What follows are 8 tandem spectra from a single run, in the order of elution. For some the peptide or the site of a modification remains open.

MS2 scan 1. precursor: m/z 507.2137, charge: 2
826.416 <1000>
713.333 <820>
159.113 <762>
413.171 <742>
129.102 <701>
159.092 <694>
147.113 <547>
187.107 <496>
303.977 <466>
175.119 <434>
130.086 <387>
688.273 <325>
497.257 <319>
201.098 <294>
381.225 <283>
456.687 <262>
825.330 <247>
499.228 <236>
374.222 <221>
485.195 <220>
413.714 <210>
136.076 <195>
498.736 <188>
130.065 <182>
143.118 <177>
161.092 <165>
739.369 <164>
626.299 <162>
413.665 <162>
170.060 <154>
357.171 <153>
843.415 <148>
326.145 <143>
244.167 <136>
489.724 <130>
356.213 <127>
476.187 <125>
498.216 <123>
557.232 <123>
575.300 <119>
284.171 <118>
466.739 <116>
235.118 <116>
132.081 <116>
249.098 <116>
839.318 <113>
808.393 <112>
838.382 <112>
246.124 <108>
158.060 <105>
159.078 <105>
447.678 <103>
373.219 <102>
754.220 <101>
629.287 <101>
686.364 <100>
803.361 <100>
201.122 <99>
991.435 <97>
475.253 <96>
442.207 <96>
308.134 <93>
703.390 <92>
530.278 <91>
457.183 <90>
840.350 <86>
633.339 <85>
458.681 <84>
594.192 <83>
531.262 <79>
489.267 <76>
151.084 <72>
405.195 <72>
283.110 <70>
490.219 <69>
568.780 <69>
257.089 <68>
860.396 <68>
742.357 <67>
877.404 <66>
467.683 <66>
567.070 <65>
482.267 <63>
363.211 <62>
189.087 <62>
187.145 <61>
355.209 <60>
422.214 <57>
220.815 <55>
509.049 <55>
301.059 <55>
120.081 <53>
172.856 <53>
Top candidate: TSHMDC(cam)IK plus a sodium ion in place of a proton (+21.982 Da), site not determined
Estimated confidence: 90%
Assigned peaks: y1-H2O+ at 129.102; y1-NH3+ at 130.086; y1+ at 147.113; a2+ at 161.092; b2+ at 189.087; b3-H2O+ at 308.134; b3+ at 326.145; y6++ at 413.171; y7-H2O++ at 447.678; y7++ at 456.687; b4+ at 457.183; y4+ at 557.232; b5+ at 594.192; y5+ at 688.273; b6+ at 754.220; y6+ at 825.330

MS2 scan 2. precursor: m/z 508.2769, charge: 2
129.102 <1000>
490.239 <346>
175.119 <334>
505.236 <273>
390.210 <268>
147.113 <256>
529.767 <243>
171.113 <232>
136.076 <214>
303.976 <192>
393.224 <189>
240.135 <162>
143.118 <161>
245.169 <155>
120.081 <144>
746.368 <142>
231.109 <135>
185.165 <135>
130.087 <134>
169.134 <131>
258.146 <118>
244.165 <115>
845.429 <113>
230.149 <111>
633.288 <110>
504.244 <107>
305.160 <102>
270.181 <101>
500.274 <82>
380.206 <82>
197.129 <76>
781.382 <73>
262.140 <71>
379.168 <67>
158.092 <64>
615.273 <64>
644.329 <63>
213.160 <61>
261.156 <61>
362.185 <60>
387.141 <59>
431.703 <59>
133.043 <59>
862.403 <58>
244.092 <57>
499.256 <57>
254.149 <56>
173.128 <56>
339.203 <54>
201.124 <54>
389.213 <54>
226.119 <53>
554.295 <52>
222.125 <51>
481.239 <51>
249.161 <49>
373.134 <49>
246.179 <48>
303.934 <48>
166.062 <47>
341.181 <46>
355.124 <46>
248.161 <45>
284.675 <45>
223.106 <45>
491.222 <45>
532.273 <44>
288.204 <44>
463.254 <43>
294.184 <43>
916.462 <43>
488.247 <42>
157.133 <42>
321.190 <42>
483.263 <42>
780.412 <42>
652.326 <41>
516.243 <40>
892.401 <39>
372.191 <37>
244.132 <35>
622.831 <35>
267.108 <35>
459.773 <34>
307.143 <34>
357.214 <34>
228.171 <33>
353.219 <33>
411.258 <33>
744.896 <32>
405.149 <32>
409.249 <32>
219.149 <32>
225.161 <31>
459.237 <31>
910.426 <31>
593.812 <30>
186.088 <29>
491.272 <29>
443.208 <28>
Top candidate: VAVLEN(deam)QNK
Estimated confidence: 95%
Molecular formula: C43H74N12O16
Theoretical neutral mass: 1014.5346 Da
Cleavages seen: 7 of 8
Assigned peaks: y1-H2O+ at 129.102; y1-NH3+ at 130.087; a2+ at 143.118; y1+ at 147.113; b2+ at 171.113; y2-NH3+ at 244.132; y2+ at 261.156; b3+ at 270.181; y3-NH3+ at 372.191; y3+ at 389.213; y4+ at 504.244; y5-H2O+ at 615.273; y5+ at 633.288; y6+ at 746.368; y7+ at 845.429

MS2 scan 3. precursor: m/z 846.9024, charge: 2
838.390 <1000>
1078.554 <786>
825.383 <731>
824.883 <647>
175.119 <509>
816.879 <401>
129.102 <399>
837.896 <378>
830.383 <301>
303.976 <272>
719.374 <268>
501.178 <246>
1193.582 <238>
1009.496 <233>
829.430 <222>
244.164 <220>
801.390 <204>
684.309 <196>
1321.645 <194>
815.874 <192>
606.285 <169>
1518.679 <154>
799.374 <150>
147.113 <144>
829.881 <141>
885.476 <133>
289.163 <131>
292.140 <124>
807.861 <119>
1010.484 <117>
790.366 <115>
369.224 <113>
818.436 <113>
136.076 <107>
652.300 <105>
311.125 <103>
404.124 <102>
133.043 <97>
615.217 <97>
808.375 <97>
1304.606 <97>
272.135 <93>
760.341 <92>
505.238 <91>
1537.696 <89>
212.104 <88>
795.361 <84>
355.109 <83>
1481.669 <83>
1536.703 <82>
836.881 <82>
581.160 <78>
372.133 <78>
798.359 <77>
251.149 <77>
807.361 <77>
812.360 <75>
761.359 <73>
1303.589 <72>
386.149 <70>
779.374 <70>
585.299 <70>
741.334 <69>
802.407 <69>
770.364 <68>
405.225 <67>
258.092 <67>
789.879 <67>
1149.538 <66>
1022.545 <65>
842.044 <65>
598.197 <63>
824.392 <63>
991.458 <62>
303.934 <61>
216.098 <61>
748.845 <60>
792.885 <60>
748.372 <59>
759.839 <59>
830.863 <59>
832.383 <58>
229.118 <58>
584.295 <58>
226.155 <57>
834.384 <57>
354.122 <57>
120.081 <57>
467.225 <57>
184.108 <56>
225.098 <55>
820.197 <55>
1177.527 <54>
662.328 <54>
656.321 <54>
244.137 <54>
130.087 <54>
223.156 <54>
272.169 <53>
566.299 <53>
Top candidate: PGHLQEGFGC(cam)VVTNR with a sodium ion in place of a proton (+21.982 Da) (unlocalised)
Estimated confidence: 90%
Assigned peaks: immonium F at 120.081; immonium C(cam) at 133.043; y1+ at 175.119; y2-NH3+ at 272.135; y2+ at 289.163; b3+ at 292.140; b4+ at 405.225; y9++ at 505.238; b12++ at 652.300; b6+ at 684.309; b7+ at 741.334; y6+ at 748.372; b14++ at 759.839; b14++ isotope at 760.341; y13-NH3++ at 761.359; y14++ at 798.359; p-H2O++ at 837.896; p-NH3++ at 838.390; y9+ at 1009.496; b12+ at 1303.589; b14+ at 1518.679

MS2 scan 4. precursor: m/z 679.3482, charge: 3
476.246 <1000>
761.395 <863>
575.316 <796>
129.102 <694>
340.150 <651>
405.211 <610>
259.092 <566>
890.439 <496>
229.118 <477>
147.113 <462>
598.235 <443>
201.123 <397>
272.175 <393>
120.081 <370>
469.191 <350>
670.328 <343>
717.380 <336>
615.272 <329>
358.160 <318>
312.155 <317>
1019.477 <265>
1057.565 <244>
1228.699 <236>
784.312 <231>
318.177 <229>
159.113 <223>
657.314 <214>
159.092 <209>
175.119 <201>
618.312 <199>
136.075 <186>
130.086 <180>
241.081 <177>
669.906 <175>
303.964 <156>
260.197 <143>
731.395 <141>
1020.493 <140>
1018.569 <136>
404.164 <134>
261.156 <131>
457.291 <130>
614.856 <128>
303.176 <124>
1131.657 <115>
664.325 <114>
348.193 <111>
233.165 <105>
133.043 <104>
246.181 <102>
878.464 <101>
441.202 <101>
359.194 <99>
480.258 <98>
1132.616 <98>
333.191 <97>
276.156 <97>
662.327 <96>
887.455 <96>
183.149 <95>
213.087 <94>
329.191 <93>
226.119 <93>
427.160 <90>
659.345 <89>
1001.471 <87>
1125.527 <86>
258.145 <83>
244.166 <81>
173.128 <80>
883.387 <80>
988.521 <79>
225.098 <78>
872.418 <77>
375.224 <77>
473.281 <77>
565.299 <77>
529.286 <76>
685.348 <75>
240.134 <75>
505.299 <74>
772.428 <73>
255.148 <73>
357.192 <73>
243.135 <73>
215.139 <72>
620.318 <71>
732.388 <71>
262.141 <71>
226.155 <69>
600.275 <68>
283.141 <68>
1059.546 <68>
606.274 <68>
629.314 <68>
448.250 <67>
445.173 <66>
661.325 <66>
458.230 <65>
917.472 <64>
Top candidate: GKENQLQLSC(cam)FIN(deam)QEVK
Estimated confidence: 65%
Assigned peaks: immonium F at 120.081; y1-H2O+ at 129.102; y1-NH3+ at 130.086; immonium C(cam) at 133.043; y1+ at 147.113; y2+ at 246.181; y6-H2O++ at 357.192; y3+ at 375.224; y5+ at 618.312; y6+ at 731.395; y7+ at 878.464; y8-H2O+ at 1020.493; y9+ at 1125.527

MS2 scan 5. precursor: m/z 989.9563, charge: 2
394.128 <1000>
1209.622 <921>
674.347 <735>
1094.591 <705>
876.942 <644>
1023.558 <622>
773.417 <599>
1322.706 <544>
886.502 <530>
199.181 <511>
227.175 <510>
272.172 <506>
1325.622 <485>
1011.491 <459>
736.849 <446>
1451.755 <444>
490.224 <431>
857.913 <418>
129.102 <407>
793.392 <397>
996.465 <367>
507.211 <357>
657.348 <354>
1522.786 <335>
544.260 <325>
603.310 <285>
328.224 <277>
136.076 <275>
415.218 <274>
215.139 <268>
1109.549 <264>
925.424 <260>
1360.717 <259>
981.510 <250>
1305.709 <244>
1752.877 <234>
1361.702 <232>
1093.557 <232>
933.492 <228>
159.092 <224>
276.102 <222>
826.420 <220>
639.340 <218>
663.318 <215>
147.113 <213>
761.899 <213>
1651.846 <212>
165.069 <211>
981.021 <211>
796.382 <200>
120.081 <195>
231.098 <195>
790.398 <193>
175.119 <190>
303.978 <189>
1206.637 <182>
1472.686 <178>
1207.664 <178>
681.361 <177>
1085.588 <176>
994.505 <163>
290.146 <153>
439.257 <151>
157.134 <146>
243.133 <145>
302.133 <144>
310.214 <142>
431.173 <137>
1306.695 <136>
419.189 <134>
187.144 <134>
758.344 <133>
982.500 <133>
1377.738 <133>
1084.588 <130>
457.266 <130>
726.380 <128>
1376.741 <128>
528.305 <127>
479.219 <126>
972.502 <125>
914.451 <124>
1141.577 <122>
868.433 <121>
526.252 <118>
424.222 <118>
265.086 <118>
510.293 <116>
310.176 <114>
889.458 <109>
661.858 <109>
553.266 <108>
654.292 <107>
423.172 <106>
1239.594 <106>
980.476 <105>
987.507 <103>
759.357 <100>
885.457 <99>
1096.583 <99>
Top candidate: C(triox)LELFSELAEDKENYK
Estimated confidence: 90%
Molecular formula: C85H131N19O33S
Theoretical neutral mass: 1977.8877 Da
Cleavages seen: 14 of 15
Assigned peaks: immonium F at 120.081; y1-H2O+ at 129.102; immonium Y at 136.076; y1+ at 147.113; b2+ at 265.086; y2+ at 310.176; b3+ at 394.128; y3+ at 424.222; a4+ at 479.219; y8-NH3++ at 490.224; b4+ at 507.211; y4+ at 553.266; y11++ at 663.318; y5+ at 681.361; y12++ at 736.849; y13++ at 793.392; y6+ at 796.382; y14++ at 857.913; y15++ at 914.451; y7+ at 925.424; y8+ at 996.465; y9+ at 1109.549; y11+ at 1325.622; y12+ at 1472.686

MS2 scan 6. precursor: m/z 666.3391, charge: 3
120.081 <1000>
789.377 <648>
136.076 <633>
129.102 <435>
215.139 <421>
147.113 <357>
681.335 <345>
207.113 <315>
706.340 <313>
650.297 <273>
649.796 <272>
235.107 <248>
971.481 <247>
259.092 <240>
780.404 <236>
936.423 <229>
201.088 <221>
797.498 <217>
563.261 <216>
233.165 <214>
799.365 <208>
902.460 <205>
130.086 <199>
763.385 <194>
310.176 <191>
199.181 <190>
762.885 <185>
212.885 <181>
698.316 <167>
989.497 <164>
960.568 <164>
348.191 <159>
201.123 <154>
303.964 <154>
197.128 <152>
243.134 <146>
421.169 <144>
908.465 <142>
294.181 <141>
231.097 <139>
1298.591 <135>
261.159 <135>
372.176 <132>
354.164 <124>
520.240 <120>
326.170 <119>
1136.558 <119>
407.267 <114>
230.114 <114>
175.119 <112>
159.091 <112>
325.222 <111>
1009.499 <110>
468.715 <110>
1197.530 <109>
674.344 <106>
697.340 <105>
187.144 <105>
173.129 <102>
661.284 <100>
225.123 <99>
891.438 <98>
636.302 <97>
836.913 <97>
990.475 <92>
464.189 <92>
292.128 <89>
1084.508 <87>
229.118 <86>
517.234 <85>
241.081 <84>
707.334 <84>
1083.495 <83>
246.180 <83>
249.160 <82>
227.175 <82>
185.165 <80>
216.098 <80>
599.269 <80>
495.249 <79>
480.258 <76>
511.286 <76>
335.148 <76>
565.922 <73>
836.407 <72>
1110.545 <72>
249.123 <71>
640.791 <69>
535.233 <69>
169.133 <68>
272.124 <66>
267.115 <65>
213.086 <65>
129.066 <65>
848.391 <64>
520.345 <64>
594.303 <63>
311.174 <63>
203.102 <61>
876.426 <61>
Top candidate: ELAEATGLTTTQVSNWFK isolated at M+1
Estimated confidence: 95%
Molecular formula: C89H138N22O30
Theoretical neutral mass: 1994.9949 Da
Cleavages seen: 8 of 17
Assigned peaks: immonium F at 120.081; y1-H2O+ at 129.102; y1-NH3+ at 130.086; y1+ at 147.113; immonium W at 159.091; a2+ at 215.139; b2-H2O+ at 225.123; int(ATG) at 230.114; b2+ at 243.134; int(AEA) at 272.124; y2+ at 294.181; y3+ at 480.258; int(SNWF) at 535.233; y4+ at 594.303; y5+ at 681.335; y6+ at 780.404; y7-NH3+ at 891.438; y7+ at 908.465

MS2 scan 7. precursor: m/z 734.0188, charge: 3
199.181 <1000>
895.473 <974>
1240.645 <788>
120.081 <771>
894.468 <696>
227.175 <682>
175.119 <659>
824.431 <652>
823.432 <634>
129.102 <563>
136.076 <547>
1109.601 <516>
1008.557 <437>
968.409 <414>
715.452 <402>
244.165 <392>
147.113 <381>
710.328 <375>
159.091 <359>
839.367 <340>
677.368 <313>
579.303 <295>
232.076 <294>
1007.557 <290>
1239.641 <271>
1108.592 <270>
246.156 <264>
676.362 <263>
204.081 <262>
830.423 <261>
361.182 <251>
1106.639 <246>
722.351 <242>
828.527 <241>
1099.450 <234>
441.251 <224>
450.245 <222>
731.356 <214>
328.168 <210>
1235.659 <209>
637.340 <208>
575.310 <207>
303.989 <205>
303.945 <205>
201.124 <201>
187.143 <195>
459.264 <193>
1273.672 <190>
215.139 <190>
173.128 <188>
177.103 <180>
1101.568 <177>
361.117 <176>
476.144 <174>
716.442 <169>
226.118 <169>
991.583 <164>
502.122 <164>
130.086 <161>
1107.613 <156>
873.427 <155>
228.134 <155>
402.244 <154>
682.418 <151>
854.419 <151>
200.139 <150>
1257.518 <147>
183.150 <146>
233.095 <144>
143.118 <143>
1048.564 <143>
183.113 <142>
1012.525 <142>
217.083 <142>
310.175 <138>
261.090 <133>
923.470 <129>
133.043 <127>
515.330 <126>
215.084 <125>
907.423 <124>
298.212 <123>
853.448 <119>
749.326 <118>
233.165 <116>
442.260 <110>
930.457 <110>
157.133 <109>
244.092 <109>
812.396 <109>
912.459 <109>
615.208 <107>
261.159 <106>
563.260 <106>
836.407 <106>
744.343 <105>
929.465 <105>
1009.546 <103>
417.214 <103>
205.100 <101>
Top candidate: KTLN(deam)ASDVLSAMEEMEFQR
Estimated confidence: 90%
Molecular formula: C92H150N24O34S2
Theoretical neutral mass: 2199.0188 Da
Cleavages seen: 9 of 18
Assigned peaks: immonium F at 120.081; y1+ at 175.119; y3+ at 450.245; y5+ at 710.328; b7+ at 731.356; b8+ at 830.423; y6+ at 839.367; y7+ at 968.409; b10-H2O+ at 1012.525; y8+ at 1099.450; b11+ at 1101.568; y10+ at 1257.518

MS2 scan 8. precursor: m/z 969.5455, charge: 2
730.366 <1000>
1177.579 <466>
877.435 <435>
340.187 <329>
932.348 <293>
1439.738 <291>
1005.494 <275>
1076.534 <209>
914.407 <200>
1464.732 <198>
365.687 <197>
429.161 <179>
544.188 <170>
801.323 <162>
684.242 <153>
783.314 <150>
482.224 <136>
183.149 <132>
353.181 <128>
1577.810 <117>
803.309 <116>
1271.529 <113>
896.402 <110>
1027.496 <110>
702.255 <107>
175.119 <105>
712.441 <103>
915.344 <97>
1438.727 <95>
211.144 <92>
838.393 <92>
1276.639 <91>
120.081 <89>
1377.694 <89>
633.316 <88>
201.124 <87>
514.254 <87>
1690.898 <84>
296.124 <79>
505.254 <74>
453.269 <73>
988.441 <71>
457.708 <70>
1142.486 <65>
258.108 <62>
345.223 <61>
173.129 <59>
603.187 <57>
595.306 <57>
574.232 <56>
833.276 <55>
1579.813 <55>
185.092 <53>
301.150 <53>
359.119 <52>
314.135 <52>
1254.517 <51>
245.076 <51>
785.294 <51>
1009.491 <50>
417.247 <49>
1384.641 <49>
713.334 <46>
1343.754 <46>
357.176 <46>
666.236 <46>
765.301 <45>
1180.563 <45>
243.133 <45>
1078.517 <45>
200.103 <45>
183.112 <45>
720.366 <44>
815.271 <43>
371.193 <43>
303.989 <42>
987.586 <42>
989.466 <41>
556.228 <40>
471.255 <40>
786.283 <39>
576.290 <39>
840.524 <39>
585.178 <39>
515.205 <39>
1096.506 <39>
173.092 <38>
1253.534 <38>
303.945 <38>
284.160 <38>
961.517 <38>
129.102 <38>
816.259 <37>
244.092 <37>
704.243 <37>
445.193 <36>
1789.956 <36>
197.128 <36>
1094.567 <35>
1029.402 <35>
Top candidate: ELQE(-h2o)LNELFKPVVAAQK
Estimated confidence: 35%
Assigned peaks: immonium F at 120.081; y1-H2O+ at 129.102; b2+ at 243.133; b3-H2O+ at 353.181; b3+ at 371.193; y4+ at 417.247; b4+ at 482.224; b5+ at 595.306; y7+ at 712.441; b7+ at 838.393; y8+ at 840.524; y9+ at 987.586; y12+ at 1343.754

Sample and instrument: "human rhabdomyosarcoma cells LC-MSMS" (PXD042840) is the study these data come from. Derived from Homo sapiens. The study asks how the traditional medicine Pien Tze Huang (PZH) inhibits enterovirus A71 replication. Human rhabdomyosarcoma (RD) cells infected with EV-A71 were treated with PZH or PBS for 24 h, and whole-cell proteomes were compared by label-free quantitative proteomics. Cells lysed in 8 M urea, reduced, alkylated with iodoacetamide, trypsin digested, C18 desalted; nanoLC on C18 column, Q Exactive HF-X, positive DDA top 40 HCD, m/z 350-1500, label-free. Sample conditions: run type: blank. Protease for the digest: trypsin. Precursors were fragmented using HCD.